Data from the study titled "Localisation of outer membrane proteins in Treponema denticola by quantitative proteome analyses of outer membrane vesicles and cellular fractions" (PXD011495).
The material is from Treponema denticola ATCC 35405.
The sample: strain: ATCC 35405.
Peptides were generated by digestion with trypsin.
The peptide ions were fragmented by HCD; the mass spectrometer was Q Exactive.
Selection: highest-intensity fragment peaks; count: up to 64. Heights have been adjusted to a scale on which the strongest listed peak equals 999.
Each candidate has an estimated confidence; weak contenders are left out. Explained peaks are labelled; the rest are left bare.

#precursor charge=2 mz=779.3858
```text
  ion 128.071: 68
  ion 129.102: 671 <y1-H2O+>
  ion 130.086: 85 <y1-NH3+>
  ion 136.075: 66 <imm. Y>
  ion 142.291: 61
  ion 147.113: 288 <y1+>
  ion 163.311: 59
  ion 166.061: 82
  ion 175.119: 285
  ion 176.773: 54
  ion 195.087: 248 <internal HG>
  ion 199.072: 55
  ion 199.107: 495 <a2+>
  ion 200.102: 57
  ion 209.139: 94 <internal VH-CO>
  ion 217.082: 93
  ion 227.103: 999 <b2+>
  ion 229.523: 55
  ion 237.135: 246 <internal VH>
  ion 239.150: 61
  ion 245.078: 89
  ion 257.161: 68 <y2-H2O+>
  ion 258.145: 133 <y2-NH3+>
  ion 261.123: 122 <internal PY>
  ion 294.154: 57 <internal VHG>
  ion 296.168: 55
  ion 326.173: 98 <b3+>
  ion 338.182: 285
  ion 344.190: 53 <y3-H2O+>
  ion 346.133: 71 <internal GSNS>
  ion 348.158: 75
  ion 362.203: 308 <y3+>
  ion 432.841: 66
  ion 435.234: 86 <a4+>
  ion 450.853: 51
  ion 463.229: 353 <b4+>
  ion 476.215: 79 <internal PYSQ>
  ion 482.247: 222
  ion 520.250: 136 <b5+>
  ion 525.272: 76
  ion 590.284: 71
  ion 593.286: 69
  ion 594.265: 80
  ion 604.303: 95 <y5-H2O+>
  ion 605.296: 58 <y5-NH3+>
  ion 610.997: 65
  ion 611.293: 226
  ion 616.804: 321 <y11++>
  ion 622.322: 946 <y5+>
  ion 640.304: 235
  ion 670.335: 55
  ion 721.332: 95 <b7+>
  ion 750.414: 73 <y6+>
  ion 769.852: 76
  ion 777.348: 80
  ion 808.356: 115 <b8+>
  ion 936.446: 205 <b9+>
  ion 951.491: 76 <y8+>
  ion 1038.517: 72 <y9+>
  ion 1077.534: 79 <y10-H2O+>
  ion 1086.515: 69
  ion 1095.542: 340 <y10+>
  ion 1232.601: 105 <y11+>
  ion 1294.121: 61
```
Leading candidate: [+26.0157]-AEVHGSNSKPYSQK, probability 0.90
Precursor mass error: -0.8 ppm
Bond coverage: 10 of 13
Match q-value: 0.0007
Protein's organism: Treponema denticola
Observed mass: 1556.757 Da
Order taken from the database: A1-E2, P10-Y11, S12-Q13